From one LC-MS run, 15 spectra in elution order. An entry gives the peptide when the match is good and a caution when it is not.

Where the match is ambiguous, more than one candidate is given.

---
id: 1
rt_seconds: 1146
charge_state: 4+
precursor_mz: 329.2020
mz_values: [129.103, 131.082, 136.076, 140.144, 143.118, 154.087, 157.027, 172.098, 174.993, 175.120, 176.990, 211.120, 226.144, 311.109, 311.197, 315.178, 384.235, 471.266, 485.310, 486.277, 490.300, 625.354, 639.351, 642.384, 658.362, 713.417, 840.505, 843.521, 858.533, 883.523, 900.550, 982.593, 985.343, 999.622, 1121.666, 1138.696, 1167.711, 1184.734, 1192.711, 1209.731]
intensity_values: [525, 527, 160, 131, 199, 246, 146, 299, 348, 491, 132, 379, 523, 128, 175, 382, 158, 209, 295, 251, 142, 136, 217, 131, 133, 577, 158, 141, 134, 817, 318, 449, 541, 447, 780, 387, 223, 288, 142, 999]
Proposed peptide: SARVGLARARTR - very likely, 90%
Molecular formula: C53H100N24O15
Neutral mass: 1312.779 Da
Annotated peaks: 131.08 = a2, 175.12 = y1, 315.18 = b3, 384.24 = ARVG internal, 471.27 = b5, 486.28 = y4-NH3, 642.38 = y5-NH3, 713.42 = y6-NH3, 843.52 = y7, 883.52 = y8-NH3, 900.55 = y8, 982.59 = y9-NH3, 999.62 = y9, 1121.67 = b11-H2O, 1138.70 = y10-NH3, 1209.73 = y11-NH3

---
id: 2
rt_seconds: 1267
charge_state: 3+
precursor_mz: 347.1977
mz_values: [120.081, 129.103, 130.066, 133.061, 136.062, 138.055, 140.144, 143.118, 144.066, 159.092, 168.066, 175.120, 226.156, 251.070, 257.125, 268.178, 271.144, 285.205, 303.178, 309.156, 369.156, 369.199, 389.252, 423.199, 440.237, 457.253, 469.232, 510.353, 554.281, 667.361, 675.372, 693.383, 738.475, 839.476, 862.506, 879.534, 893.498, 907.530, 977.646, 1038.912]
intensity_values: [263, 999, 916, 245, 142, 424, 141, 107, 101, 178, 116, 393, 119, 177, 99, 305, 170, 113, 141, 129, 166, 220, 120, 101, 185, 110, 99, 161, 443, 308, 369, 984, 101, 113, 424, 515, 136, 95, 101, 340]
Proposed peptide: KRPKPGGWN - likely, 80% / something unlisted - long shot, 20%
Neutral mass: 1038.571 Da
Annotated peaks: 133.06 = y1, 159.09 = W immonium, 268.18 = b2-NH3, 285.21 = b2, 510.35 = b4, 879.53 = a8, 907.53 = b8

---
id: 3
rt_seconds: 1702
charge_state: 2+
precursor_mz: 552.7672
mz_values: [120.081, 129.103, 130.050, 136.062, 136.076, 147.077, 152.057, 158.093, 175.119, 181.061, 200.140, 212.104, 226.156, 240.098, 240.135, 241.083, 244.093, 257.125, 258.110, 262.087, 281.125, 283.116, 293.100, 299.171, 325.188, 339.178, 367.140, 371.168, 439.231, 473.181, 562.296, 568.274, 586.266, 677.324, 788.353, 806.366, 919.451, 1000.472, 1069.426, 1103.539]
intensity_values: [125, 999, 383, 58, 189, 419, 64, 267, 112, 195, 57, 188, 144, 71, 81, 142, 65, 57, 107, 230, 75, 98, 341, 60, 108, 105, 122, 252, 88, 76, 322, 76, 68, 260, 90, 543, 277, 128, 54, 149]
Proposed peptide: NAIEDAQSTR - near certain, 98%
Molecular formula: C43H73N15O19
Neutral mass: 1103.520 Da
Annotated peaks: 158.09 = a2, 175.12 = y1, 299.17 = b3, 562.30 = y5, 677.32 = y6, 788.35 = y7-H2O, 806.37 = y7, 919.45 = y8

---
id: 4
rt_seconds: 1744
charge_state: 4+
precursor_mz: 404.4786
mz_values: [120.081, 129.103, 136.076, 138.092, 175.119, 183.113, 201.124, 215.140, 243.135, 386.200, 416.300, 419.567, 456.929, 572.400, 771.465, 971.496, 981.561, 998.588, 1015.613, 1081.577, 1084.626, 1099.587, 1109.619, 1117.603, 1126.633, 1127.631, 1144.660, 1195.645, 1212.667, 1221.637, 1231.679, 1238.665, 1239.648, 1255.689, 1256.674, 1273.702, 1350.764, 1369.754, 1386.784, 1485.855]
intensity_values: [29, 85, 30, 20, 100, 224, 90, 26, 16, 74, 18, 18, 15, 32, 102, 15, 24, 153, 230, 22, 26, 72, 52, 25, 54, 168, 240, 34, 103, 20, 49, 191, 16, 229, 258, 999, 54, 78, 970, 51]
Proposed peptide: EVIEESRAERIKR - near certain, 98%
Molecular formula: C67H119N23O23
Neutral mass: 1613.885 Da
Annotated peaks: 175.12 = y1, 201.12 = a2, 215.14 = IE-CO internal, 243.14 = IE internal, 416.30 = y3, 572.40 = y4, 998.59 = y8-NH3, 1015.61 = y8, 1127.63 = y9-NH3, 1144.66 = y9, 1255.69 = y10-H2O, 1256.67 = y10-NH3, 1273.70 = y10, 1369.75 = y11-NH3, 1386.78 = y11, 1485.86 = y12

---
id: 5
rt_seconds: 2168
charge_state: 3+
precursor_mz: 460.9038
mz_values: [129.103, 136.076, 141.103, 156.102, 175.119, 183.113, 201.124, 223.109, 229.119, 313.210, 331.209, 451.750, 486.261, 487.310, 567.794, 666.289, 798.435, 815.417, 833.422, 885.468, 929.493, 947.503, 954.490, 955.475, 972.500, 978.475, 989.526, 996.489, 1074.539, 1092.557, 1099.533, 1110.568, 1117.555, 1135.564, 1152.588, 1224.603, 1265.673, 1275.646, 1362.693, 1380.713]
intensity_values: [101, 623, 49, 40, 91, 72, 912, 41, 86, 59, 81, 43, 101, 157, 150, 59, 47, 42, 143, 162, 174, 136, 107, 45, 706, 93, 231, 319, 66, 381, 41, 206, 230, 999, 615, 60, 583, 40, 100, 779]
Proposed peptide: DLYSSGRDRVGR - near certain, 98%
Molecular formula: C56H93N21O20
Neutral mass: 1379.690 Da
Annotated peaks: 136.08 = Y immonium, 175.12 = y1, 201.12 = a2, 229.12 = b2, 331.21 = y3, 451.75 = y8 2+, 486.26 = y9-H2O 2+, 487.31 = y4, 567.79 = y10-H2O 2+, 798.44 = y7-NH3, 885.47 = y8-NH3, 972.50 = y9-NH3, 989.53 = y9, 1135.56 = y10-NH3, 1152.59 = y10, 1265.67 = y11

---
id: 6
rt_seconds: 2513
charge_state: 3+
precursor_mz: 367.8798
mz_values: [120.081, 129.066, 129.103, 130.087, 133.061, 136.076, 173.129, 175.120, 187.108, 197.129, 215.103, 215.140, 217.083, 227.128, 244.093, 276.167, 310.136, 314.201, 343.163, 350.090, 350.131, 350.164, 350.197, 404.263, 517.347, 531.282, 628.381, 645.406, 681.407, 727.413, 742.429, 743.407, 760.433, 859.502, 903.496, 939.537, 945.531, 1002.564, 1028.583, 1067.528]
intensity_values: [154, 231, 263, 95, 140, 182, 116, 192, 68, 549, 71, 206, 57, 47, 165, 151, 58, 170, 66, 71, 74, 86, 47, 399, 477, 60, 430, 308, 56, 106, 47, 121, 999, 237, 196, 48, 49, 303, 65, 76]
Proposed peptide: EIVDQIKTR - near certain, 99%
Molecular formula: C47H84N14O16
Neutral mass: 1100.618 Da
Annotated peaks: 175.12 = y1, 187.11 = VD-CO internal, 215.10 = VD internal, 215.14 = a2, 244.09 = DQ internal, 276.17 = y2, 343.16 = VDQ internal, 404.26 = y3, 517.35 = y4, 628.38 = y5-NH3, 645.41 = y5, 742.43 = y6-H2O, 743.41 = y6-NH3, 760.43 = y6, 859.50 = y7

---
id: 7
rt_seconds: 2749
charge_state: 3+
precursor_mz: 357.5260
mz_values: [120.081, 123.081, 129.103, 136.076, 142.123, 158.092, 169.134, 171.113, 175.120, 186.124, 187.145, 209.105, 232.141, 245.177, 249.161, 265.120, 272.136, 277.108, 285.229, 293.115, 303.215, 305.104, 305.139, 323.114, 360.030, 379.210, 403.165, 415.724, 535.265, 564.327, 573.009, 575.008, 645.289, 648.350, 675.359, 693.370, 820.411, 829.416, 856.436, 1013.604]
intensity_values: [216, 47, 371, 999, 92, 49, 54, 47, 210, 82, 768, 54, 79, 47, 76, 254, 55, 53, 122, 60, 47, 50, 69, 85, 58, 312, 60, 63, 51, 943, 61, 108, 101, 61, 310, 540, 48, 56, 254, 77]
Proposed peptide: TIYEGKFGR - near certain, 98%
Molecular formula: C49H75N13O14
Neutral mass: 1069.556 Da
Annotated peaks: 120.08 = F immonium, 136.08 = Y immonium, 158.09 = y1-NH3, 175.12 = y1, 186.12 = GK internal, 187.15 = a2, 232.14 = y2, 265.12 = YE-CO internal, 293.12 = YE internal, 379.21 = y3, 564.33 = y5, 675.36 = y6-H2O, 693.37 = y6, 856.44 = y7

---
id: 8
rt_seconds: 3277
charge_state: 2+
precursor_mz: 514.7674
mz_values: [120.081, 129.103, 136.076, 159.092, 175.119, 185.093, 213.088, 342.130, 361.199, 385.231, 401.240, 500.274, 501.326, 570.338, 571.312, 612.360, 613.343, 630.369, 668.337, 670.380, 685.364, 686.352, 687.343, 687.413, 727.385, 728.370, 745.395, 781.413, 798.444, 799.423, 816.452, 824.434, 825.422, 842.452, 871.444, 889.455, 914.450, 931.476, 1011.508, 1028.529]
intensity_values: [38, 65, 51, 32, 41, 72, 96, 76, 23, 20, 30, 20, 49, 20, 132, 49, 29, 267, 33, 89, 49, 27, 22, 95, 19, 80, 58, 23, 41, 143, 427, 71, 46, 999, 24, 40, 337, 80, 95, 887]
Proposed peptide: PDEVARRW - very likely, 95%
Molecular formula: C45H69N15O13
Neutral mass: 1027.520 Da
Annotated peaks: 159.09 = W immonium, 185.09 = a2, 213.09 = b2, 342.13 = b3, 361.20 = y2, 500.27 = y3-NH3, 571.31 = y4-NH3, 668.34 = b6, 670.38 = y5-NH3, 687.41 = y5, 798.44 = y6-H2O, 799.42 = y6-NH3, 816.45 = y6, 824.43 = b7, 914.45 = y7-NH3, 931.48 = y7, 1028.53 = precursor

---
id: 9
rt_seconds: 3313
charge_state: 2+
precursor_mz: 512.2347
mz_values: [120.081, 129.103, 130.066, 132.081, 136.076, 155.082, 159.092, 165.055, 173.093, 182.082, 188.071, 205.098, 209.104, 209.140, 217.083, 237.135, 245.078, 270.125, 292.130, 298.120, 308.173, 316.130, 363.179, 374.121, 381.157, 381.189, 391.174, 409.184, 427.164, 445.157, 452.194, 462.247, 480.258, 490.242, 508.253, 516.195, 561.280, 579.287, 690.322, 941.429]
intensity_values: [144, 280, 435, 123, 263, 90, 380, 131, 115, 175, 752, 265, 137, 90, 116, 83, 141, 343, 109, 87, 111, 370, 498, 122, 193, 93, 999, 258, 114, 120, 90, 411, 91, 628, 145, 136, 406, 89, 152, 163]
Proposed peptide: DEEAAVVQY - very likely, 90%
Molecular formula: C44H66N10O18
Neutral mass: 1022.455 Da
Annotated peaks: 136.08 = Y immonium, 182.08 = y1, 217.08 = a2, 245.08 = b2, 292.13 = y2-H2O, 374.12 = b3, 445.16 = b4, 516.20 = b5

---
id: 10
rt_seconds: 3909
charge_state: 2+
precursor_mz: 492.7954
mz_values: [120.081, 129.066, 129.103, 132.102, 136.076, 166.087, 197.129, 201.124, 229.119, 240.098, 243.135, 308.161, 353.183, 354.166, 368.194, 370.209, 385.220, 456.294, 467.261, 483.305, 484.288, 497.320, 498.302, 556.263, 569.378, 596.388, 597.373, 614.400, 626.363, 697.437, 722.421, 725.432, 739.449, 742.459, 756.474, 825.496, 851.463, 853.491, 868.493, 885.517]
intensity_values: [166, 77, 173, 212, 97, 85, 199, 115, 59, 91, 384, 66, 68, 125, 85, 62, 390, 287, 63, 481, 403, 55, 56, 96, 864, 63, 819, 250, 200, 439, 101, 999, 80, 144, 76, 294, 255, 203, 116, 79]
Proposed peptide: VERVIQQL - near certain, 98%
Molecular formula: C43H77N13O13
Neutral mass: 983.576 Da
Annotated peaks: 132.10 = y1, 201.12 = a2, 229.12 = b2, 243.14 = y2-NH3, 368.19 = b3-NH3, 370.21 = y3-H2O, 385.22 = b3, 456.29 = a4, 467.26 = b4-NH3, 484.29 = b4, 497.32 = RVIQ internal, 498.30 = ERVI internal, 569.38 = a5, 597.37 = b5, 697.44 = a6, 725.43 = b6, 739.45 = y6-NH3, 756.47 = y6, 825.50 = a7, 853.49 = b7, 868.49 = y7-NH3, 885.52 = y7

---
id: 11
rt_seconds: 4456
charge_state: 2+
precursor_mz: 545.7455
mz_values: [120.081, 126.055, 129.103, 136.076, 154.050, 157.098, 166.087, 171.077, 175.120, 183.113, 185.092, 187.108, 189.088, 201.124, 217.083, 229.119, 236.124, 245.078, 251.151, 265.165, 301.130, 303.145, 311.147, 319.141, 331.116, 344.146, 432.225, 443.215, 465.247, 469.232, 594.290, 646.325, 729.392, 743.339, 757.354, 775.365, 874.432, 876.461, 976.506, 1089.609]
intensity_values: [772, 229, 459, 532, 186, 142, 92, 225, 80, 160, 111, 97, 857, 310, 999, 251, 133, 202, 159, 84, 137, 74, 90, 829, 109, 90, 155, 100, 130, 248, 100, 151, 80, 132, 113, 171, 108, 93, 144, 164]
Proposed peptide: SPYPEVDHF - toss-up, 55% / something unlisted - toss-up, 45%
Neutral mass: 1089.476 Da
Annotated peaks: 120.08 = F immonium, 136.08 = Y immonium, 157.10 = a2, 166.09 = y1, 185.09 = b2, 303.15 = y2, 743.34 = y6

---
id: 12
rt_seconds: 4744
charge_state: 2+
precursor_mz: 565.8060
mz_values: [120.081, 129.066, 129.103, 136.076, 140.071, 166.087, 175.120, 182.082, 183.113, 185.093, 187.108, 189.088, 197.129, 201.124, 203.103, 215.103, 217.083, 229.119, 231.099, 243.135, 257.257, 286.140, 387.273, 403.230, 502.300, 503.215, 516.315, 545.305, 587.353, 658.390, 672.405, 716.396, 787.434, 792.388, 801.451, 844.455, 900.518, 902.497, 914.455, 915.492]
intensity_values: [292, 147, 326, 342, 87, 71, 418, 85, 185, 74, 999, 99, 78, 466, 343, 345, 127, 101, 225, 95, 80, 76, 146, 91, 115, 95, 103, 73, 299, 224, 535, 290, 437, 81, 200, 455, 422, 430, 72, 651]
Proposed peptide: EVTEGLDVLR - near certain, 98%
Molecular formula: C48H83N13O18
Neutral mass: 1129.597 Da
Annotated peaks: 175.12 = y1, 201.12 = a2, 229.12 = b2, 286.14 = GLD internal, 387.27 = y3, 502.30 = y4, 672.41 = y6, 801.45 = y7, 902.50 = y8

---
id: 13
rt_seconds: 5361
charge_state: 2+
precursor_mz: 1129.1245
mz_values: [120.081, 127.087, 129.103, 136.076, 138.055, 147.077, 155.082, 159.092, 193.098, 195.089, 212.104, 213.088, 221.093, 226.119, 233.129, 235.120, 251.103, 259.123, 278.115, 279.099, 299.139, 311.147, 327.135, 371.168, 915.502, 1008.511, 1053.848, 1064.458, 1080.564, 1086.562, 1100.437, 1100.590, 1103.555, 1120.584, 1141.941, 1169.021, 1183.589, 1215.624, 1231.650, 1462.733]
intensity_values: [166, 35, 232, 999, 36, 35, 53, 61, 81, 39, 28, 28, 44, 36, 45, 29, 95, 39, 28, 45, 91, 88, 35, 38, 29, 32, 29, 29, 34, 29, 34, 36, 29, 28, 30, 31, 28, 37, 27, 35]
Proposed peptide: none found
Neutral mass: 2256.234 Da

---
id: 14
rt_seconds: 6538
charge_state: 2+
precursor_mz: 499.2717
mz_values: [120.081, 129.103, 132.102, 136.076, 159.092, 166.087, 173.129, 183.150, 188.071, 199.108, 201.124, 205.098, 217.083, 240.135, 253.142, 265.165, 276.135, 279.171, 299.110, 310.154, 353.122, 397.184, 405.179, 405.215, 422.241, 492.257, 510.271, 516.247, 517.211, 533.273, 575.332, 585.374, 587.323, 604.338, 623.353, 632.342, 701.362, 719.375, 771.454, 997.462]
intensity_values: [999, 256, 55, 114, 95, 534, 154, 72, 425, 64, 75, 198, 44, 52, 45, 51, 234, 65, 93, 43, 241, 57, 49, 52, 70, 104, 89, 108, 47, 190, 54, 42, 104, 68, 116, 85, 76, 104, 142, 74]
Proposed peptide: KEFQVSLF - very likely, 95%
Molecular formula: C48H72N10O13
Neutral mass: 996.529 Da
Annotated peaks: 120.08 = F immonium, 166.09 = y1, 173.13 = SL-CO internal, 201.12 = SL internal, 240.14 = b2-H2O, 276.14 = FQ internal, 279.17 = y2, 405.18 = EFQ internal, 405.22 = b3, 516.25 = b4-NH3, 533.27 = b4, 632.34 = b5, 701.36 = b6-H2O, 719.38 = b6

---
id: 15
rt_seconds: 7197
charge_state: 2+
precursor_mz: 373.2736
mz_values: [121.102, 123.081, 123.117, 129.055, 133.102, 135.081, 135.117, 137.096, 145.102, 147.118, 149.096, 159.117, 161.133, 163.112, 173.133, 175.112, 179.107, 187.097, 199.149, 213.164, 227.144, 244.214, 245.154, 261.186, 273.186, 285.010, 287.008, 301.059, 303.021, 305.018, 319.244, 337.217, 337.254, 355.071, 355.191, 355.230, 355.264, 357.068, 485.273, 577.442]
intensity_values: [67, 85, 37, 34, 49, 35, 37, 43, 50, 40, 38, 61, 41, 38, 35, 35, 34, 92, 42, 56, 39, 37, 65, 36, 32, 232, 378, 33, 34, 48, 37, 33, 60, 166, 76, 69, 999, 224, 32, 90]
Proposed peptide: none found
Neutral mass: 744.533 Da

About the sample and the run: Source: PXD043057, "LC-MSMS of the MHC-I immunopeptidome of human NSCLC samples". The biological material was derived from Homo sapiens. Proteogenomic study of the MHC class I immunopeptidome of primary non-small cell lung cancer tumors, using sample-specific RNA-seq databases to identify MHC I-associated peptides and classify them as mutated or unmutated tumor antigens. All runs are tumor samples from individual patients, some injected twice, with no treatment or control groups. Conditions of this sample: material: lung tumor tissue; clinical group: non-small cell lung carcinoma; extract: MHC class I immunoprecipitation (W6/32), eluted peptides. Peptides analyzed as is, no protease digest. Spectra from orbitrap.